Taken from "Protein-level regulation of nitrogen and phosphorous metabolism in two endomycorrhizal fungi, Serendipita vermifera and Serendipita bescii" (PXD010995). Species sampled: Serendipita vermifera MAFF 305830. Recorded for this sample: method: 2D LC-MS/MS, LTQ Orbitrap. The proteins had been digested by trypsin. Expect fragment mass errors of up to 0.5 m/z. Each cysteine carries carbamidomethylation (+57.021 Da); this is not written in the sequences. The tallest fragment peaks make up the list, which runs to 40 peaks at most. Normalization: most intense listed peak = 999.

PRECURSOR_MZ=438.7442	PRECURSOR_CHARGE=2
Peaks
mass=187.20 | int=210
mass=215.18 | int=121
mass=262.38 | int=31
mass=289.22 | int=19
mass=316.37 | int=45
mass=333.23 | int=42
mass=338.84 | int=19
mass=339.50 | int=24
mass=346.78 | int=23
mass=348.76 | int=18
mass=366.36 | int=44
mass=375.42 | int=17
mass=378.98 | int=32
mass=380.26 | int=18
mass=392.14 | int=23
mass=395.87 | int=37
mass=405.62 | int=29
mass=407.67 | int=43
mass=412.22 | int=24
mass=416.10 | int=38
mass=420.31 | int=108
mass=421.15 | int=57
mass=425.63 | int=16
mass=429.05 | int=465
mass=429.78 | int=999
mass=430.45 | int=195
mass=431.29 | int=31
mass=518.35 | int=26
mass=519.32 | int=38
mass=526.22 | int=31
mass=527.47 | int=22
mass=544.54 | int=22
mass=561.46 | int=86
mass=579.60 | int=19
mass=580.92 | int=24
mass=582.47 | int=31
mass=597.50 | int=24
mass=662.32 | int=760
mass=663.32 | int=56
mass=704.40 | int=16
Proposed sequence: TLTDIASR - 0.95
Formula: C36H65N11O14; From protein: mannan endo-1,4-beta-mannosidase (M408DRAFT_325950, A0A0C3B8J9); Observed mass: 875.474 Da
Ions assigned: 429.78 -> parent-H2O²⁺; 662.32 -> y(6); 187.20 -> a(2); 215.18 -> b(2); 561.46 -> y(5); 663.32 -> y(6) iso1; 333.23 -> y(3); 526.22 -> b(5)-H2O; 262.38 -> y(2); 597.50 -> b(6)-H2O